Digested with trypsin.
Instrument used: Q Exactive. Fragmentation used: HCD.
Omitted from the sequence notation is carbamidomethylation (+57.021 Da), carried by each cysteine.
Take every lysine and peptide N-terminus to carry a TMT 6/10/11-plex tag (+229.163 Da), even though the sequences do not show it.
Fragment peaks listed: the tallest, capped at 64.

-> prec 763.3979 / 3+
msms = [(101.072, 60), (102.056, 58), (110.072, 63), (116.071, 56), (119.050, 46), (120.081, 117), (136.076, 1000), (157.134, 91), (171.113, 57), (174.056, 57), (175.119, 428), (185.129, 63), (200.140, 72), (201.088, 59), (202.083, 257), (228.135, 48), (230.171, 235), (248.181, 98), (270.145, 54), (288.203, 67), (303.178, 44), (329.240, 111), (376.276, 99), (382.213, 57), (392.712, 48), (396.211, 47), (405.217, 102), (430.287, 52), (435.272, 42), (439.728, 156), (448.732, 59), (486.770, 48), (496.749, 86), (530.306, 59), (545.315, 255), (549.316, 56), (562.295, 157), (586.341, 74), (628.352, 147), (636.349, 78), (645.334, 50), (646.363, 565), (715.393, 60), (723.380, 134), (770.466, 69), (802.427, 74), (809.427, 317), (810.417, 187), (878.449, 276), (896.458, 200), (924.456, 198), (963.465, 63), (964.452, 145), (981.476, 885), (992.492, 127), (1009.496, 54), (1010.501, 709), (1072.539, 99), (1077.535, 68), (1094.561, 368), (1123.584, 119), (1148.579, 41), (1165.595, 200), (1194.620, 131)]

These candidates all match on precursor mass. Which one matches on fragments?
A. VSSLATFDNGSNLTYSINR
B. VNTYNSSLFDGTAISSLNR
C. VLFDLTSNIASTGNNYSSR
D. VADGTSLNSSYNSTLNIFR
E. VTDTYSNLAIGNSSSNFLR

Answer: E (VTDTYSNLAIGNSSSNFLR). The b and y ion matches total 2 for A, 2 for B, 2 for C, 4 for D and 20 for E.

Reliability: 99%
Ion assignments: y1 (175.119), y2 (288.203), y3 (435.272), y4 (549.316), y5 (636.349), y6 (723.380), y7 (810.417), y8 (924.456), y9 (981.476), y10 (1094.561), y11 (1165.595), b1 (329.240), b2 (430.287), b3 (545.315), b4 (646.363), b5 (809.427), b6 (896.458), b7 (1010.501), b8 (1123.584), b9 (1194.620), y9-H2O (963.465), y9-NH3 (964.452), y10-NH3 (1077.535), y11-NH3 (1148.579), b4-H2O (628.352), b6-H2O (878.449), b7-H2O (992.492), int LA-CO (157.134), int IG (171.113), int LA (185.129), int NL-CO (200.140), int SN (202.083), int NL (228.135), imm F (120.081), imm Y (136.076), tag ion (230.171)